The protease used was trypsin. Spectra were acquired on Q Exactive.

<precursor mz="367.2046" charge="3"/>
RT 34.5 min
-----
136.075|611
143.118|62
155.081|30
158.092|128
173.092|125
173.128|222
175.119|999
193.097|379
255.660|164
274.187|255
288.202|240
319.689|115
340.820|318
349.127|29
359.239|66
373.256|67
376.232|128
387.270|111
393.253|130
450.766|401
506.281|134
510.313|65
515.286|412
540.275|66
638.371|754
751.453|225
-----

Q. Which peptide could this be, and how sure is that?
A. GAGYIGAHVVR
Probability correct: 99%
Close rivals: none found

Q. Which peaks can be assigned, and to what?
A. 136.08 Imm-Y | 158.09 a3 | 175.12 y1 | 255.66 y4++ | 274.19 y2 | 319.69 y6++ | 373.26 y3 | 376.23 y7++ | 510.31 y4 | 638.37 y6 | 751.45 y7

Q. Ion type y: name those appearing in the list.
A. y1, y2, y3, y4, y6 and y7.